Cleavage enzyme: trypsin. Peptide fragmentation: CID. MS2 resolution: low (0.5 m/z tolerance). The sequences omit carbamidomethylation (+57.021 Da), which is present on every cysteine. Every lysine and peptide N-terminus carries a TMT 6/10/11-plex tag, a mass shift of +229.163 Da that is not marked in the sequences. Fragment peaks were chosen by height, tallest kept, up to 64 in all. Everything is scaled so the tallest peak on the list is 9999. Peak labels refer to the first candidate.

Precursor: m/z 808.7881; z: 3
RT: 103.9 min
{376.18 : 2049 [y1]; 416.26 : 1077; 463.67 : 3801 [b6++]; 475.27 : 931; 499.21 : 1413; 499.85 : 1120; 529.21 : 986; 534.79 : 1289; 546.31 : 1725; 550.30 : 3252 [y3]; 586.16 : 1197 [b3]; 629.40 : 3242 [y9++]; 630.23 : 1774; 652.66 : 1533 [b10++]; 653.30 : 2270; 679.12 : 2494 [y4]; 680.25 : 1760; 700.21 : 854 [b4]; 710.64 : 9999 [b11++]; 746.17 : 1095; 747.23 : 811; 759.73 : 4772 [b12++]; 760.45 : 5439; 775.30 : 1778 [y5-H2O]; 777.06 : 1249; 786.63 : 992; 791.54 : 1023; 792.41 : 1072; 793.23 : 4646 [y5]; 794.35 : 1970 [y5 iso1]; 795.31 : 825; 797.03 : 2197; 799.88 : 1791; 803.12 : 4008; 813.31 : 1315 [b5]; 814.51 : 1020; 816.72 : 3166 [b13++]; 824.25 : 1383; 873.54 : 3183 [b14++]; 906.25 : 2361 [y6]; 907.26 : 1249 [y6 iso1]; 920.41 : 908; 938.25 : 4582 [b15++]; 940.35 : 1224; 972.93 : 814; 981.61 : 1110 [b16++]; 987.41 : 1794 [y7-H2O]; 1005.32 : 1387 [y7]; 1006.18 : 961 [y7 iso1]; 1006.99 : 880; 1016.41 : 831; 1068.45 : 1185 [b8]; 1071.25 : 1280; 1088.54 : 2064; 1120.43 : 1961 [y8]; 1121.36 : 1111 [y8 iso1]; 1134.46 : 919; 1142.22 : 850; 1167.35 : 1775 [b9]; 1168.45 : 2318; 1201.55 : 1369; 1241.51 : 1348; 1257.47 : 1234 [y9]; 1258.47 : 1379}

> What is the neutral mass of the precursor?
2423.342 Da, found by subtracting 1.00728 from the m/z and multiplying the difference by 3.

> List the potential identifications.
QLDNILAAVHDVLNESSK (99%)